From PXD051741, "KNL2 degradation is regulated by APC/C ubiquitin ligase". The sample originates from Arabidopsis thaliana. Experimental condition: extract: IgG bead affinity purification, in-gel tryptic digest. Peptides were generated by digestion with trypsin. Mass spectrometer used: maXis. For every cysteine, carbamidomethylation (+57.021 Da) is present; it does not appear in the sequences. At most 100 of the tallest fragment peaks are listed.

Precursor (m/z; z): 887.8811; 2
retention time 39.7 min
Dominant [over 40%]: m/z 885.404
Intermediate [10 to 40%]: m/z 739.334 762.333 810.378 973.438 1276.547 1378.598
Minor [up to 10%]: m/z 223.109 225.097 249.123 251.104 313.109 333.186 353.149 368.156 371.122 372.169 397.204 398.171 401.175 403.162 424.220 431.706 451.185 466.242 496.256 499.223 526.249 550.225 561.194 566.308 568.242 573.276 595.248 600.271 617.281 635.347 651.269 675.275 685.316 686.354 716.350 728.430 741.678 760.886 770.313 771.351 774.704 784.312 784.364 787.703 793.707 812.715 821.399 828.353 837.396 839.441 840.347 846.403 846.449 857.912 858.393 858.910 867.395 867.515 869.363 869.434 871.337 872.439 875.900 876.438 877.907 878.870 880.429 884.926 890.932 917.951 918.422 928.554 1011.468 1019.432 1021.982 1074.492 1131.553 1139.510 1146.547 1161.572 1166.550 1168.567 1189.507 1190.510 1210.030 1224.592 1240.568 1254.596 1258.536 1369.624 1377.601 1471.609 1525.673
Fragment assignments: 223.109 -> a2; 251.104 -> b2; 333.186 -> y3; 398.171 -> b3; 451.185 -> int. FTSD; 496.256 -> y4; 499.223 -> b4; 568.242 -> b5-H2O; 595.248 -> y10++; 739.334 -> y6; 784.312 -> b7-H2O; 810.378 -> y7; 878.870 -> p-H2O++; 973.438 -> y8; 1074.492 -> y9; 1189.507 -> y10; 1190.510 -> y10 M+1; 1258.536 -> y11-H2O; 1276.547 -> y11; 1377.601 -> y12
First choice: SYFTSDTYANEYSAR, 0.99
Modified residues: none
Elemental formula: C78H107N19O29
Monoisotopic mass: 1773.7482 Da
Error: -0.3 ppm
Intensity explained: 28%
Neutral mass: 1773.748 Da
Cleavage: one end was not made by the enzyme
Residues whose order the peaks leave open: S1-Y2, N10-E11, S13-R15